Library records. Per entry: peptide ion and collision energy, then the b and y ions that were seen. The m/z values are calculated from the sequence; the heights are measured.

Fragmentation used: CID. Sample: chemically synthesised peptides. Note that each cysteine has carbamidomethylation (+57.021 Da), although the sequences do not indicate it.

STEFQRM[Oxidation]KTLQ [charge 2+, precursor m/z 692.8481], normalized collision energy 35
    260.160, int 12 [y2]
    361.208, int 12 [y3]
    489.303, int 6 [y4]
    512.748, int 18 [b8^2+]
    534.287, int 29 [y8^2+]
    563.271, int 59 [b9^2+]
    593.257, int 6 [b5]
    598.808, int 12 [y9^2+]
    619.814, int 100 [b10^2+]
    636.339, int 12 [y5]
    649.332, int 24 [y10^2+]
    749.358, int 18 [b6]
    792.440, int 12 [y6]
    896.393, int 12 [b7]
    920.498, int 12 [y7]
    1024.488, int 41 [b8]
    1125.536, int 12 [b9]
    1238.620, int 24 [b10]

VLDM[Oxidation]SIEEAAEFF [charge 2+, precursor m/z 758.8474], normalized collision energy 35
    313.155, int 35 [y2]
    442.197, int 18 [y3]
    475.222, int 3 [b4]
    513.234, int 13 [y4]
    562.254, int 2 [b5]
    584.271, int 11 [y5]
    675.338, int 30 [b6]
    713.314, int 29 [y6]
    804.381, int 13 [b7]
    842.357, int 31 [y7]
    933.423, int 16 [b8]
    1004.461, int 30 [b9]
    1042.473, int 4 [y9]
    1075.498, int 72 [b10]
    1204.540, int 100 [b11]
    1351.609, int 4 [b12]

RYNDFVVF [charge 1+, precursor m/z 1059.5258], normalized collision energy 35
    320.172, int 2 [b2]
    434.215, int 6 [b3]
    549.242, int 100 [b4]
    696.310, int 7 [b5]
    795.378, int 15 [b6]
    894.447, int 46 [b7]

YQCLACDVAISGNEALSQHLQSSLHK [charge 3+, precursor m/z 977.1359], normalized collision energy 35
    292.129, int 6 [b2]
    452.160, int 10 [b3]
    475.264, int 2 [y8^2+]
    565.244, int 3 [b4]
    571.320, int 2 [y5]
    582.810, int 3 [y10^2+]
    636.281, int 4 [b5]
    639.352, int 1 [y11^2+]
    674.870, int 4 [y12^2+]
    699.378, int 2 [y6]
    739.392, int 1 [y13^2+]
    796.312, int 4 [b6]
    812.462, int 3 [y7]
    824.924, int 14 [y15^2+]
    868.440, int 51 [y16^2+]
    911.339, int 5 [b7]
    924.982, int 22 [y17^2+]
    949.521, int 6 [y8]
    960.500, int 41 [y18^2+]
    1010.407, int 20 [b8]
    1059.473, int 2 [b19^2+]
    1067.548, int 25 [y20^2+]
    1077.580, int 2 [y9]
    1081.444, int 6 [b9]
    1147.563, int 57 [y21^2+]
    1164.612, int 3 [y10]
    1180.044, int 2 [b21^2+]
    1183.082, int 66 [y22^2+]
    1194.528, int 7 [b10]
    1277.696, int 1 [y11]
    1281.560, int 2 [b11]
    1319.639, int 100 [y24^2+]
    1323.618, int 1 [b24^2+]
    1348.733, int 1 [y12]
    1392.147, int 1 [b25^2+]
    1735.872, int 1 [y16]